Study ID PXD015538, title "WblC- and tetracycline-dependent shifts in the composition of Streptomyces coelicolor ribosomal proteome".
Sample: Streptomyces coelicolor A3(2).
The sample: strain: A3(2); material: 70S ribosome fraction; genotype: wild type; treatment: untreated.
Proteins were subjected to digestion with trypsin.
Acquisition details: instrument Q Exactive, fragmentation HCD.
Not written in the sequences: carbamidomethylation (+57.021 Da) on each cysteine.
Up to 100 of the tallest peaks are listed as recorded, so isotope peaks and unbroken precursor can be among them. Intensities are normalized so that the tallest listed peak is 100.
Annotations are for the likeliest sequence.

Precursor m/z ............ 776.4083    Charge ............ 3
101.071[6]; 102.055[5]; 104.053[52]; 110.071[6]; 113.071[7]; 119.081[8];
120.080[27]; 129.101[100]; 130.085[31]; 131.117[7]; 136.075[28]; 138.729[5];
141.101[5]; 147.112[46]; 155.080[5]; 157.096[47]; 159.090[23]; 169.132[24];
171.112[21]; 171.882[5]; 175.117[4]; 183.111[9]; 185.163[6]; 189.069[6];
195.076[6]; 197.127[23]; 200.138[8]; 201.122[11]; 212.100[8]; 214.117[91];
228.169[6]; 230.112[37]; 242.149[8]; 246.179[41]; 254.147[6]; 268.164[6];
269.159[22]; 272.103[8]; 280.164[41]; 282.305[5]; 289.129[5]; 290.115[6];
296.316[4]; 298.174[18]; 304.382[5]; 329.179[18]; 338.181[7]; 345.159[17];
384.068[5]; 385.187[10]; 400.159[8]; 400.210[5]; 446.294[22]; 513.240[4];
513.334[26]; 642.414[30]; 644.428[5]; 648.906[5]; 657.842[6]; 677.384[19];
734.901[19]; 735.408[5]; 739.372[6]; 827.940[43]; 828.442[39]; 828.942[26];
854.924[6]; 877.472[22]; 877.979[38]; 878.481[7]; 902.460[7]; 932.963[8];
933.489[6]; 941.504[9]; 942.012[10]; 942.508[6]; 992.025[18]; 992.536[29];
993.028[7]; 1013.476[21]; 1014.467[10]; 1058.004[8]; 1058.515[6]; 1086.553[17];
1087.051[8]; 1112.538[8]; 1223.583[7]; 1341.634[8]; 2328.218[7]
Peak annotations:
147.112 y1
246.179 y2
446.294 y4
642.414 y6
677.384 y12++
734.901 y13++
827.940 y14++
877.472 y15++
941.504 y16++
992.025 y17++
157.096 b1
214.117 b2
345.159 b3
130.085 y1-NH3
228.169 y2-H2O
129.101 a1
169.132 internal VP-CO
183.111 internal VT-H2O
189.069 internal GM
197.127 internal VP
201.122 internal VT
212.100 internal TQ-H2O
230.112 internal TQ
272.103 internal GMT-H2O
280.164 internal PVT-H2O
290.115 internal GMT
298.174 internal PVT
329.179 internal TQV
101.071 imm(Q)
102.055 imm(E)
104.053 imm(M)
159.090 imm(W)
735.408 y13++ isotope
828.442 y14++ isotope
828.942 y14++ 2nd isotope
877.979 y15++ isotope
878.481 y15++ 2nd isotope
942.012 y16++ isotope
942.508 y16++ 2nd isotope
Candidates, best first:
1. (+43.01)-LGMTQVWDENNRVVPVTVVK (good)
Monoisotopic mass: 2326.2104 Da
Precursor error: -3.1 ppm
Matched intensity: 68%
Bonds covered: 12 of 19
Measured neutral mass: 2326.203 Da
Order not shown by the fragments: E9-V14, P15-V16, T17-V18